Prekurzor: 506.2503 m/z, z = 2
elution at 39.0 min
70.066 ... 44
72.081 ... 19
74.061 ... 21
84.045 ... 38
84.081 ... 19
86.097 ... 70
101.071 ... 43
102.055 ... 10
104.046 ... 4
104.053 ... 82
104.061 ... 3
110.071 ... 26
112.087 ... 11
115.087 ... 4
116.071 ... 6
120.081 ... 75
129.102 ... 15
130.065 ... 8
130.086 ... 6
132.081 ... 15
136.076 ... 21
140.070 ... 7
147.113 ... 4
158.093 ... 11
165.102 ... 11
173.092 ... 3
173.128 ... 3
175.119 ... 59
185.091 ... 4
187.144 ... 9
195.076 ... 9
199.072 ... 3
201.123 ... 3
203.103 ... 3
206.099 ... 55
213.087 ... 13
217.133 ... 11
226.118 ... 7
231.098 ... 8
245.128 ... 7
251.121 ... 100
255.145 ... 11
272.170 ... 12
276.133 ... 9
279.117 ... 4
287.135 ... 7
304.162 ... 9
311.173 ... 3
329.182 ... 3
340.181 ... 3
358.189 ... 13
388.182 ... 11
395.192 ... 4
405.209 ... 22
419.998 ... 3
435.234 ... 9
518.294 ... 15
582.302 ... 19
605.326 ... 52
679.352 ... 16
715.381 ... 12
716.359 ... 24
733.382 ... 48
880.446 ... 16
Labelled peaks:
251.121	a2
104.053	M immonium
120.081	F immonium
86.097	L/I immonium
175.119	y1
605.326	y5
733.382	y6
101.071	Q immonium
84.045	E-H2O immonium
716.359	y6-NH3
405.209	y3
74.061	T immonium
880.446	y7
518.294	y4
358.189	y6-H2O++
213.087	TE-H2O internal
715.381	y6-H2O
158.093	y1-NH3
112.087	R-NH3 immonium
388.182	y3-NH3
102.055	E immonium
304.162	y2
276.133	FQ internal
231.098	TE internal
287.135	y2-NH3
279.117	b2
203.103	TE-CO internal
201.123	SL internal
311.173	QSL-H2O internal
329.182	QSL internal
173.128	SL-CO internal
Peptide call: MFQSLTER - 99%
Formula: C43H70N12O14S | Monoisotopic mass: 1010.4855 Da | Precursor mass error: +0.5 ppm | Matched intensity: 67% | Bond coverage: 7 of 7 | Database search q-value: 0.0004 | Protein match: Signal recognition particle protein (ffh, A0A1I7NSS1) | Measured neutral mass: 1010.486 Da

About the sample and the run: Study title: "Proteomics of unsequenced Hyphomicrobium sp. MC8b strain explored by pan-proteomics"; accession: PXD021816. This sample is of Hyphomicrobium sp. MC8b origin. Sample details: strain: MC8b; material: cells; medium: mineral minimal medium; time: exponential phase; genome: PRJEB40967. Proteins were subjected to digestion with trypsin. Mass spectrometer: Q Exactive HF.